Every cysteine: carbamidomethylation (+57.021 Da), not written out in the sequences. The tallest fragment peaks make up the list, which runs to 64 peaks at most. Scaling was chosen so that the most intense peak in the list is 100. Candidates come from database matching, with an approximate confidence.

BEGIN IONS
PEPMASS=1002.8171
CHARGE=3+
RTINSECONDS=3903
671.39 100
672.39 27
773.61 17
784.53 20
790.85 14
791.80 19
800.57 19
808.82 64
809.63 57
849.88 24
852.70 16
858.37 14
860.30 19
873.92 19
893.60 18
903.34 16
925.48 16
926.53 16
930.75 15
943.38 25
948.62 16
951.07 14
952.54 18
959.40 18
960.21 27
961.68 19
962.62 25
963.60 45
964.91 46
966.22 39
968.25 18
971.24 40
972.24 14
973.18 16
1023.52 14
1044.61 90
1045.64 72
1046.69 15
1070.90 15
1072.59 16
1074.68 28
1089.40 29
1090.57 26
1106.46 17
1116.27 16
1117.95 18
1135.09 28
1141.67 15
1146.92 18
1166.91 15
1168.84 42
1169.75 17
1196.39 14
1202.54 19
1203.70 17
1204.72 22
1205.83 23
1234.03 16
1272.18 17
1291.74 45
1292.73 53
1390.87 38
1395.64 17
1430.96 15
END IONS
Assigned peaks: 671.39 [y6] | 784.53 [y7 +L] | 1044.61 [y9 +PY] | 1204.72 [y10 +C] | 1291.74 [y11 +S] | 1390.87 [y12 +V] | 852.70 [y15++ +QNA] | 903.34 [y16++ +T] | 1023.52 [y18++ +QL] | 860.30 [b7] | 1089.40 [b9 +TQ] | 1202.54 [b10 +L] | 773.61 [b13++ +TQN] | 808.82 [b14++ +A] | 858.37 [b15++ +V] | 1168.84 [b20++] | 943.38 [b8-H2O] | 1430.96 [b25++ or y25-NH3++] | 672.39 [y6 M+1] | 1045.64 [y9 M+1] | 1203.70 [b10 M+1]
Match: ETENEEQTQLTQNAVSCPYLPSNLLK
Probability correct: 90%
PTMs: only the fixed ones; Elemental formula: C127H204N34O48S; Precursor mass error: +0.2 ppm; Matched intensity: 43%; Precursor neutral mass: 3005.429 Da

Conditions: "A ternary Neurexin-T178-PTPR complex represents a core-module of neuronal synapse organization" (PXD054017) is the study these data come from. The study's record names Mus musculus and Rattus norvegicus. Sample details: material: brain membrane fraction; treatment: affinity purification with anti-RTN4R; method: Orbitrap Elite, CID top10. Peptides were generated by digestion with trypsin. MS2 resolution: low (0.5 m/z tolerance).